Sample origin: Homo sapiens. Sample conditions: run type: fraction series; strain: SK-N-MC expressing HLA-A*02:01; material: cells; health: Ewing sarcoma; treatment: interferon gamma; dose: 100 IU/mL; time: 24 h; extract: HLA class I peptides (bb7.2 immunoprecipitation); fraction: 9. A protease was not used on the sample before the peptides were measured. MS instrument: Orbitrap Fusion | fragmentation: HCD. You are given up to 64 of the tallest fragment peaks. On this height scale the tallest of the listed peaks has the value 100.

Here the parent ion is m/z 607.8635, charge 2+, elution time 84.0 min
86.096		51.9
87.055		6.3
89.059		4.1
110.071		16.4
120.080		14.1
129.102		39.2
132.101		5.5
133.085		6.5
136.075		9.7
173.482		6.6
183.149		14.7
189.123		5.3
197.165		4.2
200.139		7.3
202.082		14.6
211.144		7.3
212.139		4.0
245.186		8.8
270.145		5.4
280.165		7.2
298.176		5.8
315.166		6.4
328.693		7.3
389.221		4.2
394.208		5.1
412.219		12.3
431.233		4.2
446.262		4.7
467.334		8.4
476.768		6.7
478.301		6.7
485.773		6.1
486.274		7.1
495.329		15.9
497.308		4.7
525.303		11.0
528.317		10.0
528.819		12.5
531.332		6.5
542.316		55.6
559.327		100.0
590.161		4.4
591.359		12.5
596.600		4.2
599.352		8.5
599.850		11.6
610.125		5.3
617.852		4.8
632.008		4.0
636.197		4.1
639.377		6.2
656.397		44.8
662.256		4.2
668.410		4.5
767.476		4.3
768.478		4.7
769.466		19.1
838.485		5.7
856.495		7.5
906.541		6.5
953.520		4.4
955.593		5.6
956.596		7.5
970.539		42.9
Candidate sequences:
- KM[+15.9949]LGIPISNIL (confidence 99%)
Modifications: oxidation on M2
Calculated mass: 1213.7104 Da
Bonds covered: 7 of 10
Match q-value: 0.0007
Protein: Interferon-induced protein 44-like (IFI44L, Q53G44)
Residues: 389-399
Protein's organism: Homo sapiens
Stretches of unproven order: K1-L3, G4-I5
Peak identities: 132.101 y(1), 245.186 y(2), 446.262 y(4), 656.397 y(6), 389.221 b(3), 559.327 b(5), 280.165 b(5)(2+), 328.693 b(6)(2+), 769.466 b(7), 856.495 b(8), 970.539 b(9), 485.773 b(9)(2+), 542.316 b(10)(2+), 639.377 y(6)-NH3, 212.139 b(2)-CH4SO, 495.329 b(5)-CH4SO, 838.485 b(8)-H2O, 906.541 b(9)-CH4SO, 953.520 b(9)-NH3, 476.768 b(9)-H2O(2+), 531.332 a(5), 599.352 precursor-NH3(2+), 183.149 internal IP-CO, 202.082 internal SN, 211.144 internal IP, 298.176 internal PIS, 315.166 internal ISN, 412.219 internal PISN, 431.233 internal M[+15.9949]LGI, 525.303 internal PISNI, 86.096 immonium L/I, 87.055 immonium N, 486.274 b(9)(2+)+i, 599.850 precursor-NH3(2+)+i